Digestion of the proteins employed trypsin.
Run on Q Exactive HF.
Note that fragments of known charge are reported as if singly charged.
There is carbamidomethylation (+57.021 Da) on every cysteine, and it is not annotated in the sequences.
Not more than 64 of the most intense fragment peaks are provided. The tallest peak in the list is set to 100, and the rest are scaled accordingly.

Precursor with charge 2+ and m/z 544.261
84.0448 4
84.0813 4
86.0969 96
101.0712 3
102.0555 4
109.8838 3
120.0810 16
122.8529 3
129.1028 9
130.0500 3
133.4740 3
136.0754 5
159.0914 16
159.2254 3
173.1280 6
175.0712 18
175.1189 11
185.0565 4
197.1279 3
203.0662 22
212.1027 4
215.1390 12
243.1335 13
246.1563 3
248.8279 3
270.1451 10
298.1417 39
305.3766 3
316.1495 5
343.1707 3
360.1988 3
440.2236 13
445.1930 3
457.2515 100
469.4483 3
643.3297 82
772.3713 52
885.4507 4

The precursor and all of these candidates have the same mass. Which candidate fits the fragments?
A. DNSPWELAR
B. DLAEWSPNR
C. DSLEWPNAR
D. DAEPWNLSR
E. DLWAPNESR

Result: C, DSLEWPNAR. Compare the matched b and y ions: 2 for A, 1 for B, 10 for C, 1 for D and 1 for E.

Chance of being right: 99%
Peaks accounted for:
* 175.1189 = y1+
* 246.1563 = y2+
* 360.1988 = y3+
* 457.2515 = y4+
* 643.3297 = y5+
* 772.3713 = y6+
* 885.4507 = y7+
* 203.0662 = b2+
* 316.1495 = b3+
* 445.1930 = b4+
* 343.1707 = y3-NH3+
* 440.2236 = y4-NH3+
* 185.0565 = b2-H2O+
* 298.1417 = b3-H2O+
* 175.0712 = a2+
* 212.1027 = internal PN
* 215.1390 = internal LE-CO
* 243.1335 = internal LE
* 84.0448 = Imm-E-H2O
* 86.0969 = Imm-L/I
* 102.0555 = Imm-E
* 159.0914 = Imm-W